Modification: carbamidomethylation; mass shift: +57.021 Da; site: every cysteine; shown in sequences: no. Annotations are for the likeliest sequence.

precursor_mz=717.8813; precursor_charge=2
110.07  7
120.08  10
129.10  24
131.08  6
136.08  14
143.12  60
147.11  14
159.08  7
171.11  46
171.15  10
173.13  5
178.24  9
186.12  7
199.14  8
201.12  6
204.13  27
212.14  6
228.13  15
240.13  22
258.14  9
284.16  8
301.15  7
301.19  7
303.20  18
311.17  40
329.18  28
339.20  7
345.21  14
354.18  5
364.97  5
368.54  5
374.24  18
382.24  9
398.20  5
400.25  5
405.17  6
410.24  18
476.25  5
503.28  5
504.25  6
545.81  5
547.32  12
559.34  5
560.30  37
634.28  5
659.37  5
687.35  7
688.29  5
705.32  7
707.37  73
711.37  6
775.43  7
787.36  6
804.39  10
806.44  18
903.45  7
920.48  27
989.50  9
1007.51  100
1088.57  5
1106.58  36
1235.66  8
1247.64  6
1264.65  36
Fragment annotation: 147.11 is y1 | 204.13 is y2 | 303.20 is y3 | 374.24 is y4 | 503.28 is y5 | 560.30 is y6 | 707.37 is y7 | 806.44 is y8 | 920.48 is y9 | 1007.51 is y10 | 1106.58 is y11 | 1264.65 is y13 | 171.11 is b2 | 228.13 is b3 | 329.18 is b4 | 129.10 is y1-H2O | 186.12 is y2-H2O | 903.45 is y9-NH3 | 989.50 is y10-H2O | 1088.57 is y11-H2O | 311.17 is b4-H2O | 410.24 is b5-H2O | 143.12 is a2 | 301.19 is a4 | 131.08 is internal GT-CO | 159.08 is internal GT | 173.13 is internal TV-CO | 201.12 is internal TV | 240.13 is internal VGT-H2O | 258.14 is internal VGT | 301.15 is internal VSN | 405.17 is internal FGEA | 120.08 is imm. F
Proposed peptides:
  AVGTVSNVFGEAVGK (prob. 0.99)
PTMs: none | Elemental formula: C63H103N17O21 | Calculated monoisotopic mass: 1433.7514 Da | Backbone bonds with an ion: 13 of 14 | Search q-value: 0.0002 | Neutral mass: 1433.748 Da

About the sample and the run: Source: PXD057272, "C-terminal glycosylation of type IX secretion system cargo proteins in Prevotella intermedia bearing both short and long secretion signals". Source species: Prevotella intermedia ATCC 25611 = DSM 20706. Sample conditions: strain: ATCC 25611; medium: brain-heart infusion and tryptic soy broth with hemin, vitamin K and cysteine; time: 24 h growth. The digest was prepared with trypsin. How were the spectra acquired? On Orbitrap Fusion Lumos, using HCD.